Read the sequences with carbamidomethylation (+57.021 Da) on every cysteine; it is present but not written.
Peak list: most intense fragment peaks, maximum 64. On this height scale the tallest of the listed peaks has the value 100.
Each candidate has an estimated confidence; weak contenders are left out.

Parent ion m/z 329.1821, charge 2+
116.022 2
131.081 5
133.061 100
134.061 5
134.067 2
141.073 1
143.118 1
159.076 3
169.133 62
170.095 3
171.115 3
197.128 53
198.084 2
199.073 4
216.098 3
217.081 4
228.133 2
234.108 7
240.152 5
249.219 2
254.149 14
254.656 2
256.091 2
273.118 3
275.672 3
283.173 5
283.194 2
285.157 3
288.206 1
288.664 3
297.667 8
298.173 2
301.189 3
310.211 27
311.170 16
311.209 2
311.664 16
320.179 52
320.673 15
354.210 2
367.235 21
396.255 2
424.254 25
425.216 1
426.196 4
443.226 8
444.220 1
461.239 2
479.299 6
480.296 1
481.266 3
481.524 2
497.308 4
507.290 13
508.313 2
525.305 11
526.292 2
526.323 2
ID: [+26.0157]-AVLGGTN
Probability: 85%
Mods: an acetaldehyde adduct on the N-terminus
Theoretical neutral mass: 656.3493 Da
Precursor error: +0.5 ppm
Explained intensity: 77%
Backbone bonds with an ion: 5 of 6
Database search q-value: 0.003
Neutral mass: 656.350 Da
Fragment assignments: y1 at 133.061, y2 at 234.108, y5 at 461.239, b2 at 197.128, b3 at 310.211, b4 at 367.235, b5 at 424.254, b6 at 525.305, y2-H2O at 216.098, y2-NH3 at 217.081, y3-H2O at 273.118, y5-H2O at 443.226, b6-H2O at 507.290, a2 at 169.133, a5 at 396.255, a6 at 497.308, p-H2O^2+ at 320.179, p-NH3^2+ at 320.673, internal-GT-CO at 131.081, internal-LG-CO at 143.118, internal-GT at 159.076, internal-LG at 171.115, internal-LGG at 228.133, y1 13C at 134.061, b3 13C at 311.209

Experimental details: Species of origin: Vitis vinifera. Conditions of this sample: material: leaf apoplastic fluid; extract: apoplastic proteins, methanol/ammonium acetate precipitated, in-gel trypsin digest. For digestion, trypsin was used. Acquisition was done on TripleTOF 6600.